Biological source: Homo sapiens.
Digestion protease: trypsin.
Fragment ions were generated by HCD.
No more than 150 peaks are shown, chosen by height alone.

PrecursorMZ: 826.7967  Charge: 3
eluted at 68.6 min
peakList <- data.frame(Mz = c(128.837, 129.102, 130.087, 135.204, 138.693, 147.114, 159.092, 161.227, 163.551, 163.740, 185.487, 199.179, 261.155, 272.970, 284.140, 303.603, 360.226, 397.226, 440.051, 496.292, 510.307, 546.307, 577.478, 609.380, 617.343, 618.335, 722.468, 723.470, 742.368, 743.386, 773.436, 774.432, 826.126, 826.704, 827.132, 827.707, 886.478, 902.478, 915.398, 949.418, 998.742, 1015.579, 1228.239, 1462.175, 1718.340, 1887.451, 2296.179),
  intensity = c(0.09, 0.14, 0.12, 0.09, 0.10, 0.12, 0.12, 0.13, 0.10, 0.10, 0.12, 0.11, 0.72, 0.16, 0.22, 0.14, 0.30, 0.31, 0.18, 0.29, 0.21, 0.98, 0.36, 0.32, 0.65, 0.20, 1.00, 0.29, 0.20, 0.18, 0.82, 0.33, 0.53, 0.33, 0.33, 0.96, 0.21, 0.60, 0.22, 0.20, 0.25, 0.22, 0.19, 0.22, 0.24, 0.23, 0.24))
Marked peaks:
mz,ion
147.11,y1
261.16,y2
360.23,y3
546.31,y4
617.34,y5
773.44,y7
902.48,y8
510.31,b4
722.47,b6
129.10,y1-H2O
130.09,y1-NH3
199.18,a2
284.14,internal-PW
397.23,internal-LPW
496.29,internal-PWLV
159.09,imm. W
723.47,b6 isotope
Proposed peptides: {"ILPWLVSQLDLGQLEGVAWVNK": "90%"}
Molecular formula: C117H184N28O31 | Calculated monoisotopic mass: 2477.3682 Da | Mass error: +0.0 ppm | Matched intensity: 49% | Bond coverage: 9 of 21 | Protein's organism: Homo sapiens | Observed mass: 2477.368 Da | Order taken from the database: I1-W4, L5-V6, S7-L14, G16-V17